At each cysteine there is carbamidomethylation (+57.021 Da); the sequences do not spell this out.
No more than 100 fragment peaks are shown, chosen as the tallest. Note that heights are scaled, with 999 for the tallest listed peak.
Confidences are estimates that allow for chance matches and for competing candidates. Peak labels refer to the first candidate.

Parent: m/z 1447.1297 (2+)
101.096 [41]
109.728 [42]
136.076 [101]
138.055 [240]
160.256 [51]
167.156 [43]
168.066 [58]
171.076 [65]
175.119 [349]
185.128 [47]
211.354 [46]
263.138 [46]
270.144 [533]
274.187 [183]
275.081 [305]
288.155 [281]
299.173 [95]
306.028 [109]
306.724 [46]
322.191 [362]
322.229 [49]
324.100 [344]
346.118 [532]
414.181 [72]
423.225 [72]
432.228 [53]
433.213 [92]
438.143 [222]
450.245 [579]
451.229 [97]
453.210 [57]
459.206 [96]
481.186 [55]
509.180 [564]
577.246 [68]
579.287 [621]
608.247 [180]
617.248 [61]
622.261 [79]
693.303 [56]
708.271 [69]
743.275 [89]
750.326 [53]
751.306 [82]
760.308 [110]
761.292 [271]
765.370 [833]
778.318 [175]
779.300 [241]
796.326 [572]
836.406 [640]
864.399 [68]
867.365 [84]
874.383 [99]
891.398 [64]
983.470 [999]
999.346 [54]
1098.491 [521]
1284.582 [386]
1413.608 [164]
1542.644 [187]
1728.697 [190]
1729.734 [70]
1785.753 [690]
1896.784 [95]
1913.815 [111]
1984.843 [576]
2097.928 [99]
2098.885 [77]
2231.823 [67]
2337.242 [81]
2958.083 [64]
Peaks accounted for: 175.119: y1 | 322.191: y2 | 450.245: y3 | 579.287: y4 | 765.370: y5 | 836.406: y6 | 983.470: y7 | 1098.491: y8 | 1284.582: y9 | 1413.608: y10 | 1542.644: y11 | 1728.697: y13 | 1785.753: y14 | 1913.815: y15 | 1984.843: y16 | 2097.928: y17 | 288.155: b3 | 796.326: b7 | 1896.784: y15-NH3 | 171.076: b2-H2O | 270.144: b3-H2O | 433.213: b4-H2O | 708.271: b6-NH3 | 778.318: b7-H2O | 779.300: b7-NH3 | 891.398: b8-H2O | 185.128: internal-AI | 263.138: internal-VY | 275.081: internal-CN | 299.173: internal-NAI | 324.100: internal-YC | 346.118: internal-CNA | 438.143: internal-YCN | 509.180: internal-YCNA | 136.076: Imm-Y
Match: STVYCNAIAQGGEEEWDFAWEQFR [99%]
Formula: C129H177N33O42S; Matched intensity: 79%; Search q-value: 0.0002; Protein: Aminopeptidase N (ANPEP, P15144); Protein positions: 794-817; Measured neutral mass: 2892.245 Da; Stretches of unproven order: S1-V3, Y4-A7, G12-E13

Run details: Sample: Homo sapiens. The sample: run type: fraction series; material: kidney cortex biopsy, pooled; fraction: gel slice 06. The enzyme used for digestion was trypsin. What were the spectra measured on? Q Exactive HF.